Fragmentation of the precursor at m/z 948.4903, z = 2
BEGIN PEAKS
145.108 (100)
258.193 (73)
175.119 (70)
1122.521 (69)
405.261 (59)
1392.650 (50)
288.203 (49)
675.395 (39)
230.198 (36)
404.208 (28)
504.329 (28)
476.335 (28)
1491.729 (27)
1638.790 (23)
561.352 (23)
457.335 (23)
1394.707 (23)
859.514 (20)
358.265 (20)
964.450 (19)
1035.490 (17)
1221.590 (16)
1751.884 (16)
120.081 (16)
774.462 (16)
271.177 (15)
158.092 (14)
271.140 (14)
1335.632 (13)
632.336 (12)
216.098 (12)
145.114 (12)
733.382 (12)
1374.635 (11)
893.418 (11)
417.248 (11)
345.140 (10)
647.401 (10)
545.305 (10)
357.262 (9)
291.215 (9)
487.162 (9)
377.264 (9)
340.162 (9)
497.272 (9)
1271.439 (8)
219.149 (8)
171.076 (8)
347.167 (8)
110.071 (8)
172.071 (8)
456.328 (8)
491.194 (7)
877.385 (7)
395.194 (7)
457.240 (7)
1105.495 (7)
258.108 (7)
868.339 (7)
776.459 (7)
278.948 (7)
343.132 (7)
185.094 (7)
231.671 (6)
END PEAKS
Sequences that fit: {"[+144.1021]-IFVGNVSAAC[+57.0215]TSQELR": "99%"}
Modifications: an iTRAQ 4-plex tag on the N-terminus and carbamidomethylation on C10; Chemical formula: C78[13C]3H134N23[15N]O26S; Theoretical neutral mass: 1894.9693 Da; Precursor mass error: -1.7 ppm; Intensity explained: 76%; Cleavages seen: 15 of 15; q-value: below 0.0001; Neutral mass: 1894.966 Da
Fragment annotation:
| m/z | ion |
|---|---|
| 175.12 | y1 |
| 288.20 | y2 |
| 417.25 | y3 |
| 545.31 | y4 |
| 632.34 | y5 |
| 733.38 | y6 |
| 893.42 | y7 |
| 964.45 | y8 |
| 1035.49 | y9 |
| 1122.52 | y10 |
| 1221.59 | y11 |
| 1335.63 | y12 |
| 1392.65 | y13 |
| 1491.73 | y14 |
| 1638.79 | y15 |
| 258.19 | b1 |
| 405.26 | b2 |
| 504.33 | b3 |
| 561.35 | b4 |
| 675.40 | b5 |
| 774.46 | b6 |
| 158.09 | y1-NH3 |
| 271.18 | y2-NH3 |
| 1105.50 | y10-NH3 |
| 1374.64 | y13-H2O |
| 230.20 | a1 |
| 377.26 | a2 |
| 476.34 | a3 |
| 647.40 | a5 |
| 172.07 | GN internal |
| 216.10 | SQ internal |
| 258.11 | QE internal |
| 271.14 | VGN internal |
| 345.14 | SQE internal |
| 120.08 | imm(F) |
| 145.11 | intact tag |

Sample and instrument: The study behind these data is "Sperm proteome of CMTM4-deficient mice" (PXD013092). Source organism: Mus musculus. Cleaved with trypsin. MS used: Q Exactive.